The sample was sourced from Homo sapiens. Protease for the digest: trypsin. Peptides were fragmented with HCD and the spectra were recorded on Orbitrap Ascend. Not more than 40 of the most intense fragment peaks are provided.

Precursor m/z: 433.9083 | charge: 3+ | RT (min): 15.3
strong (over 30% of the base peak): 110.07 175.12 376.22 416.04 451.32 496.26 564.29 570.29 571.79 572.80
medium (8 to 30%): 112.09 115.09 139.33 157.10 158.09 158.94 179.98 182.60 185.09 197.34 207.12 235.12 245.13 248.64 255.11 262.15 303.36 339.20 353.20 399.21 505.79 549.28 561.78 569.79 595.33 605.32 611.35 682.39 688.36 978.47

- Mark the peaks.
  110.07 = immonium H, 112.09 = immonium R-NH3, 158.09 = y1-NH3+, 175.12 = y1+, 207.12 = PH-CO internal, 235.12 = PH internal, 245.13 = y2-NH3+, 248.64 = y4++, 262.15 = y2+, 353.20 = b3++, 376.22 = y6++, 399.21 = y3+, 496.26 = y4+, 549.28 = b2+, 595.33 = y5+, 688.36 = b3-NH3+

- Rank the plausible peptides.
  (+304.21)-EDRVPHSR - 0.99

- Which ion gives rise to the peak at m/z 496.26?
  At m/z 496.26: y4+, corresponding to the last 4 residues (PHSR), charge 1+.

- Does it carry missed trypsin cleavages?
  Missed cleavage count: 1; located after R3.

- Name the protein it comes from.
  Fibronectin (FN1, P02751), residues 1494 to 1501.

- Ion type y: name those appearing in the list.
  y1, y2, y3, y4, y5 and y6.